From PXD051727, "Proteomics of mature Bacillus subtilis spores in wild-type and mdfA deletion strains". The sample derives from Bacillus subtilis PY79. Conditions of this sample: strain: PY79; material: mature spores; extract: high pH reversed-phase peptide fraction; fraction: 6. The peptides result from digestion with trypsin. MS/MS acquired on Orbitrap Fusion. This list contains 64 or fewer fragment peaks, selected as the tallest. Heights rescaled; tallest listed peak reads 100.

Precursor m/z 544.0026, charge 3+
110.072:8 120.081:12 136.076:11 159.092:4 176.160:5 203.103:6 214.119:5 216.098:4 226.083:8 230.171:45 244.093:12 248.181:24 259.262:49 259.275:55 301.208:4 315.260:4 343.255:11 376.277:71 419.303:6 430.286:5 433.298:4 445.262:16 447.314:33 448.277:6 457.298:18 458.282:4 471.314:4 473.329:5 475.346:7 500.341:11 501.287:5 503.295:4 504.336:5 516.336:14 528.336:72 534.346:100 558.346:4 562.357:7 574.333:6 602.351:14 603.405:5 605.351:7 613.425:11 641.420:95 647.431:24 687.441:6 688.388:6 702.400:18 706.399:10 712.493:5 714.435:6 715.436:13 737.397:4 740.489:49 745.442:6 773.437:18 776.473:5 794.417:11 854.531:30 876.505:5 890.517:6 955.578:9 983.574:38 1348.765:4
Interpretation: (tmt)-LNALVNEISAK(tmt)
Assignment confidence: almost certain, 99%
Next best: none
Mods: a TMT 6/10/11-plex tag on the N-terminus and a TMT 6/10/11-plex tag on K11; Molecular formula: C67[13C]8H130N16[15N]2O21; Theoretical neutral mass: 1628.9867 Da; Precursor mass error: -0.4 ppm; Matched intensity: 63%; Bond coverage: 10 of 10; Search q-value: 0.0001; Source protein: tRNA-2-methylthio-N(6)-dimethylallyladenosine synthase (miaB, O31778); Location: 427-437
Matched peaks: 214.119: internal VN; 216.098: internal NE-CO; 226.083: internal NE-H2O; 230.171: intact tag; 244.093: internal NE; 315.260: a1; 343.255: b1; 376.277: y1; 430.286: y2-NH3; 447.314: y2; 457.298: b2; 500.341: a3; 516.336: y3-H2O; 528.336: b3; 534.346: y3; 613.425: a4; 641.420: b4; 647.431: y4; 712.493: a5; 740.489: b5; 776.473: y5; 854.531: b6; 890.517: y6; 955.578: a7; 983.574: b7